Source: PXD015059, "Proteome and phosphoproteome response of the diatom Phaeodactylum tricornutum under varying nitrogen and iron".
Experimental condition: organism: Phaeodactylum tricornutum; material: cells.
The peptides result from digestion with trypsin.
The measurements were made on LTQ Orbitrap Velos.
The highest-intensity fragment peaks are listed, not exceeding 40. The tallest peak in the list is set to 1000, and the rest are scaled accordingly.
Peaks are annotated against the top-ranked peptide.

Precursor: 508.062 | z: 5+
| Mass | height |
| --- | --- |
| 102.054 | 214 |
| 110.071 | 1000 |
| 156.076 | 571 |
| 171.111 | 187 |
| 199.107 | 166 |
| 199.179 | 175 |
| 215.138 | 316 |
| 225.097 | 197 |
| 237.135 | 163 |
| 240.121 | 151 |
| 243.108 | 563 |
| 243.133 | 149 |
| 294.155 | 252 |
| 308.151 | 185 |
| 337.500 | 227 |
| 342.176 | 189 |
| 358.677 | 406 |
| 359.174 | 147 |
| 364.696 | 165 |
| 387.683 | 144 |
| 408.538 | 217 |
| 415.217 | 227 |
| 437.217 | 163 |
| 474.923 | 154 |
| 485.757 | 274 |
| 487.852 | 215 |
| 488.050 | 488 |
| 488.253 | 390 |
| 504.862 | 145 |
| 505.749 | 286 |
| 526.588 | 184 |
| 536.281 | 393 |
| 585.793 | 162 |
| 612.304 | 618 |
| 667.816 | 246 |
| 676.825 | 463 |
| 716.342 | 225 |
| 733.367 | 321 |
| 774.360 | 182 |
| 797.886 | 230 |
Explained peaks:
y1	156.076
y2	243.108
y3	342.176
y4 2+	240.121
y7	774.360
y7 2+	387.683
y8 2+	437.217
y9 2+	505.749
y9 3+	337.500
y12 2+	612.304
y12 3+	408.538
y13 2+	676.825
y14 2+	733.367
y15 2+	797.886
y23 5+	487.852
b2	199.107
b7	716.342
b7 2+	358.677
b8 2+	415.217
b10 2+	536.281
y2-H2O	225.097
y13-H2O 2+	667.816
a2	171.111
IE-CO internal	215.138
VH internal	237.135
IE internal	243.133
HGV internal	294.155
immonium E	102.054
immonium H	110.071
y23 5+ 13C	488.050
y23 5+ 13C2	488.253
Best hit: TPSHGVHLIEIEGGVHVHSAHVSH 99%
Modifications: none
Elemental formula: C111H170N36O33
Calculated monoisotopic mass: 2535.2731 Da
Matched intensity: 86%
Backbone bonds with an ion: 15 of 23
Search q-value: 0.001
Residues the ladder does not order: S3-H7, G13-V15, H18-A20